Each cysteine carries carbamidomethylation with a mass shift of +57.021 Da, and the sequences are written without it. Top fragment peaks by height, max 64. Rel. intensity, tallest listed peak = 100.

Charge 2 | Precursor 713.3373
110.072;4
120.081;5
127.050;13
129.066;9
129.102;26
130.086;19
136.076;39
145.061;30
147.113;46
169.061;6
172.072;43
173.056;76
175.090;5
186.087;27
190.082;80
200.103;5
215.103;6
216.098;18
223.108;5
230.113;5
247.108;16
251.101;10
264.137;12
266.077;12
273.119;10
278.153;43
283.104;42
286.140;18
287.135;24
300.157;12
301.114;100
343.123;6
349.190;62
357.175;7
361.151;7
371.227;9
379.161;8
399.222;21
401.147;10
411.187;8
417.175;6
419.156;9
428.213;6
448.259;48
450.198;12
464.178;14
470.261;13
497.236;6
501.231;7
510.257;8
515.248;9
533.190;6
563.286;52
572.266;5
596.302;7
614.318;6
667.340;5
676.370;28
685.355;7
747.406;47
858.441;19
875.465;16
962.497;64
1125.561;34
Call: DGQYSQAIDVAMK
How sure: 99%
Theoretical neutral mass: 1424.6606 Da
Precursor error: -0.4 ppm
Matched intensity: 74%
Bonds covered: 11 of 12
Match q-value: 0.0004
Peak annotations: y1-18 (129.102); y1-17 (130.086); imm Y (136.076); a2 (145.061); y1 (147.113); b2 (173.056); GQ internal (186.087); QA internal (200.103); DV internal (215.103); SQ internal (216.098); YS-28 internal (223.108); YS internal (251.101); a3 (273.119); y2 (278.153); b3-18 (283.104); DVA internal (286.140); SQA internal (287.135); AID internal (300.157); b3 (301.114); y3 (349.190); QYS-18 internal (361.151); QYS internal (379.161); AIDV internal (399.222); QAID internal (428.213); y4 (448.259); YSQA internal (450.198); b4 (464.178); y5 (563.286); y6 (676.370); y7 (747.406); y8-17 (858.441); y8 (875.465); y9 (962.497); y10 (1125.561)

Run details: The study's record names Spodoptera frugiperda and Trichoplusia ni. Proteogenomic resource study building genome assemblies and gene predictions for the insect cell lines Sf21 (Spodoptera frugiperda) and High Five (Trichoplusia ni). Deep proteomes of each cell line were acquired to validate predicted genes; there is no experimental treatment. Recorded for this sample: strain: Sf21; material: cells; extract: tryptic peptides, high pH reversed-phase prefractionated; method: MaxQuant Andromeda peak list, HCD FTMS. Protease for the digest: trypsin. The peak lists were processed by MaxQuant, which moves fragments of known charge to their 1+ m/z.